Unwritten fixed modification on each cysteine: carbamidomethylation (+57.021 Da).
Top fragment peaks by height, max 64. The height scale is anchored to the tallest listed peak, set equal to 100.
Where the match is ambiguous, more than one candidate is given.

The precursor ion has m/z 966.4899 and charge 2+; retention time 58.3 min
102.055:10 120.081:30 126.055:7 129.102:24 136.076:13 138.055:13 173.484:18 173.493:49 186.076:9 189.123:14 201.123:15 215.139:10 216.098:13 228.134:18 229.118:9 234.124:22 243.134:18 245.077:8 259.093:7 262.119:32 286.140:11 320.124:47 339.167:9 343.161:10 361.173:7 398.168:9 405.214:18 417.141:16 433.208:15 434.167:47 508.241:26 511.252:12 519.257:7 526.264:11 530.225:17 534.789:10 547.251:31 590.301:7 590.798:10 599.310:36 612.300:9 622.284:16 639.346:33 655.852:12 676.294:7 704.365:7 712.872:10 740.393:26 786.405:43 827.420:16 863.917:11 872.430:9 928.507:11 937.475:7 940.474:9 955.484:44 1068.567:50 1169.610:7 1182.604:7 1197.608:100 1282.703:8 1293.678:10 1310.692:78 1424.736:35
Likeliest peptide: KPANDITSQLEINFGDLG
Conf.: very strong, 99%
Other contenders: none
Formula: C84H134N22O30
Theoretical neutral mass: 1930.9636 Da
Precursor error: +0.8 ppm
Explained intensity: 78%
Bonds covered: 11 of 17
Order not shown by the fragments: K1-D5, G15-D16, L17-G18
Matched peaks: 102.06: Imm-E | 120.08: Imm-F | 189.12: y_2 | 201.12: internal-DI-CO | 215.14: internal-IT | 216.10: internal-SQ | 228.13: internal-IN | 229.12: internal-DI | 234.12: internal-NF-CO | 243.13: internal-LE | 262.12: internal-NF | 286.14: y_3-H2O | 320.12: internal-FGD | 343.16: y_4-H2O | 361.17: y_4 | 398.17: internal-PAND | 433.21: internal-FGDL | 434.17: internal-NFGD | 508.24: y_5 | 511.25: internal-PANDI | 526.26: b_5 | 534.79: b_10^2 | 590.30: b_11-H2O^2 | 590.80: b_11-NH3^2 | 599.31: b_11^2 | 612.30: internal-PANDIT | 622.28: y_6 | 639.35: b_6 | 655.85: b_12^2 | 704.37: b_13-NH3^2 | 712.87: b_13^2 | 740.39: b_7 | 786.41: b_14^2 | 827.42: b_8 | 863.92: b_16-NH3^2 | 872.43: b_16^2 | 937.48: b_9-H2O | 955.48: b_9 | 1068.57: b_10 | 1169.61: a_11 | 1197.61: b_11 | 1282.70: a_12 | 1293.68: b_12-NH3 | 1310.69: b_12 | 1424.74: b_13

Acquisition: Organism: Homo sapiens. Recorded for this sample: strain: SH-SY5Y; material: conditioned culture medium (secretome); genotype: wild type; medium: serum-free RPMI. The digestion used trypsin. Instrument: Orbitrap Fusion (fragmentation by HCD).